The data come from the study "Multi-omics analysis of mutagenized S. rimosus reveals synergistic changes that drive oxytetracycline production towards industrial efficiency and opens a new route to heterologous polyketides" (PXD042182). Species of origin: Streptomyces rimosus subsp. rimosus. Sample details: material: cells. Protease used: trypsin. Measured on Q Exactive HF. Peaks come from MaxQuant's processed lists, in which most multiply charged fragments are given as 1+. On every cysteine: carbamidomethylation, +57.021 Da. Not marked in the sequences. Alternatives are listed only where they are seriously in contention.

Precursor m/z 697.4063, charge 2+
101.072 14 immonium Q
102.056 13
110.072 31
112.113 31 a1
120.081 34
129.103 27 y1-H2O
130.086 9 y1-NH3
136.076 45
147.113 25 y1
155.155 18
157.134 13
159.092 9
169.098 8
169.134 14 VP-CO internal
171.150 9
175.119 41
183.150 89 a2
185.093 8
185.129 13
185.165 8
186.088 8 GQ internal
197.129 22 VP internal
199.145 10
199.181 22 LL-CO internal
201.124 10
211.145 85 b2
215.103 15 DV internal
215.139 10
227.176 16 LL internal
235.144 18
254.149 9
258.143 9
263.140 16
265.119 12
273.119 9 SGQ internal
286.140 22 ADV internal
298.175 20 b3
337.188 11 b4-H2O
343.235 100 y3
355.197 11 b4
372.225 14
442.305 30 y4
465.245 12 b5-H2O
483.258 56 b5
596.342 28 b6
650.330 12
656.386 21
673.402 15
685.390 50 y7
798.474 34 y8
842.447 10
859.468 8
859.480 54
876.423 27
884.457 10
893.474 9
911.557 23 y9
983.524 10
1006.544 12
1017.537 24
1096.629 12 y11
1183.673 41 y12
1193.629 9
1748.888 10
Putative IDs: {"[Delta:H(2)C(2)]-IASGQLLGADVPVK": "85%"}
Error: +0.3 ppm
Intensity explained: 59%
Backbone bonds with an ion: 9 of 13
Source protein: Malate dehydrogenase (mdh1, A0ABY3Z0G5)
Protein positions: 25-38
Organism: Streptomyces rimosus
Order not shown by the fragments: I1-A2, G8-D10, P12-V13